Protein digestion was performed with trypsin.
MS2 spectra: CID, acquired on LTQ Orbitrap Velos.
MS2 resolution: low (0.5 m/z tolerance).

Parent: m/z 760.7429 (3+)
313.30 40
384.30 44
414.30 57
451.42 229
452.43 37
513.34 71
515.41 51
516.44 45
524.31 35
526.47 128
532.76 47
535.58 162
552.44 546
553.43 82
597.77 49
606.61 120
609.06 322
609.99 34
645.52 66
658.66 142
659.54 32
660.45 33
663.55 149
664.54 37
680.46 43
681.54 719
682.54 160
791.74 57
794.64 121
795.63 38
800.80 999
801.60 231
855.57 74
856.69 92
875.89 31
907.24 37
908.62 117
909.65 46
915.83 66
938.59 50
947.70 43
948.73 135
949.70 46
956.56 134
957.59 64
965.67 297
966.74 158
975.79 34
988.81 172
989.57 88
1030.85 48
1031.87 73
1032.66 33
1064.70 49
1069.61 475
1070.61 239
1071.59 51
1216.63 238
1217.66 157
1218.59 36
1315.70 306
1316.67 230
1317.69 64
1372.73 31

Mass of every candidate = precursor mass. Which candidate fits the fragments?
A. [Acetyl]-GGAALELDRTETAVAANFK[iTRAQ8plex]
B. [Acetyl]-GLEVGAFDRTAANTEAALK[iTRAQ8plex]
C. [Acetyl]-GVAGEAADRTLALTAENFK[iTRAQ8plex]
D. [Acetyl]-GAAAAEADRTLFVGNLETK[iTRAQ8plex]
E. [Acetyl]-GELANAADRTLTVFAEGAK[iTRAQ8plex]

Best fit: D

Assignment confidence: high
Peak annotations: y1 (451.42), y2 (552.44), y3 (681.54), y4 (794.64), y5 (908.62), y6 (965.67), y7 (1064.70), y8++ (606.61), b4 (313.30), b5 (384.30), b6 (513.34), b9 (855.57), b10 (956.56), b11 (1069.61), b11++ (535.58), b12 (1216.63), b12++ (609.06), b13 (1315.70), b13++ (658.66), b14 (1372.73), b16++ (800.80), y6-H2O (947.70), b10-H2O (938.59), b11-H2O++ (526.47), y1 isotope (452.43), y2 isotope (553.43), y3 isotope (682.54), y4 isotope (795.63), y5 isotope (909.65), b10 isotope (957.59), y6 isotope (966.74), b11 isotope (1070.61), b12 isotope (1217.66), b13 isotope (1316.67)